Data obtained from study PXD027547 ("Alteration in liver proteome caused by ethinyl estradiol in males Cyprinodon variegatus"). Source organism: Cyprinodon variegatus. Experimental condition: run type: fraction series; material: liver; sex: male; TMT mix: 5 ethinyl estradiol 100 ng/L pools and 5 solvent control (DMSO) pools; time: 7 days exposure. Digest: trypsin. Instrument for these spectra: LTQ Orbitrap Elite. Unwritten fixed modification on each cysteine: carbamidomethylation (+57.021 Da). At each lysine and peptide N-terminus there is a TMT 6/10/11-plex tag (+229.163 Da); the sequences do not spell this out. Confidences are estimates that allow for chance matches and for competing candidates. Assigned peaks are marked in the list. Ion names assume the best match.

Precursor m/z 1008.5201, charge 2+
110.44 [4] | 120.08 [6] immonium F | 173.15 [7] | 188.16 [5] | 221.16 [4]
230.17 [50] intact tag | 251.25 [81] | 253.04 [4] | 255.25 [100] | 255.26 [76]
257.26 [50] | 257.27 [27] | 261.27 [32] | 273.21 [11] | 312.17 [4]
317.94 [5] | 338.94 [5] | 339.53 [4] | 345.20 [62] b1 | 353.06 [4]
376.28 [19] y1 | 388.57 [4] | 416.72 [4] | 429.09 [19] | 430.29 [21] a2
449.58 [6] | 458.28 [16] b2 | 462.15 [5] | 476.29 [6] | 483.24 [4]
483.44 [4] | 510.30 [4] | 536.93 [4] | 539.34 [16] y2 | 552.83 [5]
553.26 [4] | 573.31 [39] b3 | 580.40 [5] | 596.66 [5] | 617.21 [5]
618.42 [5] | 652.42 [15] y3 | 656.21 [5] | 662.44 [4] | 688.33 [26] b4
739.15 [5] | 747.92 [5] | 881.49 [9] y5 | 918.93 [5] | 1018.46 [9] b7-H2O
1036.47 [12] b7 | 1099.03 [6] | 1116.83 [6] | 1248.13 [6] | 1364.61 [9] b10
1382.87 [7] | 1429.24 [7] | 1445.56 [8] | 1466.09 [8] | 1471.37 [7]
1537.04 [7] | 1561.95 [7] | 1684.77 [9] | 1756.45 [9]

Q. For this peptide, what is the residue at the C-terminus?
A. It is lysine (K).

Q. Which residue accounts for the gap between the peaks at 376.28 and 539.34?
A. Subtraction gives 163.06, which matches the residue mass of tyrosine (Y) (163.06).

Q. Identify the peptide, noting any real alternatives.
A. DIN[Deamidated]DFNSVNDIYK [99%]